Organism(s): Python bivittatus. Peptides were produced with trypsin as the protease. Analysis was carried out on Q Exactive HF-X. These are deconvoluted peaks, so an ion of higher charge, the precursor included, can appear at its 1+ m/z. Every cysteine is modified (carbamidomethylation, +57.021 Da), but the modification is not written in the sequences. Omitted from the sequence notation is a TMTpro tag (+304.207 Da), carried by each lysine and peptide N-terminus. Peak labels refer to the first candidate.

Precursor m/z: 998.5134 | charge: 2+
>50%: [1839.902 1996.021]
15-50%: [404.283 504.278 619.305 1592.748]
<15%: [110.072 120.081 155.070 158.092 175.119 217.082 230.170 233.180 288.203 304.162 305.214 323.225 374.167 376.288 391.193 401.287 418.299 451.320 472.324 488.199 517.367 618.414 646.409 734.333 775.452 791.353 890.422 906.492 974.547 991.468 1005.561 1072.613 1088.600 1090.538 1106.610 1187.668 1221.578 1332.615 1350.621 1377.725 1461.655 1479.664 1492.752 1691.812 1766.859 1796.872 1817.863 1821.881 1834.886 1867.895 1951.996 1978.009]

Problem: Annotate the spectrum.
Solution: {"175.119": "y_1", "304.162": "y_2", "391.193": "y_3", "504.278": "y_4", "619.305": "y_5", "734.333": "y_6", "791.353": "y_7", "890.422": "y_8", "991.468": "y_9", "1090.538": "y_10", "1221.578": "y_11", "1350.621": "y_12", "1479.664": "y_13", "1592.748": "y_14", "404.283": "b_1", "517.367": "b_2", "646.409": "b_3", "775.452": "b_4", "906.492": "b_5", "1005.561": "b_6", "1106.610": "b_7", "1377.725": "b_10", "1492.752": "b_11", "158.092": "y_1-NH3", "374.167": "y_3-NH3", "1332.615": "y_12-H2O", "1461.655": "y_13-H2O", "1088.600": "b_7-H2O", "1187.668": "b_8-H2O", "376.288": "a_1", "618.414": "a_3", "1996.021": "p", "217.082": "SE internal", "305.214": "cleaved tag"}

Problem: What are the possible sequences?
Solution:
1) VLEEMVTVGN[Deamidated]DISER, high, 99%

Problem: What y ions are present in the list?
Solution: y1, y2, y3, y4, y5, y6, y7, y8, y9, y10, y11, y12, y13 and y14.

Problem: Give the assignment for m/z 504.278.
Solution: What appears at m/z 504.278 is y_4, namely the last 4 residues (ISER), charge 1+.

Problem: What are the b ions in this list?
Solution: b1, b2, b3, b4, b5, b6, b7, b10 and b11.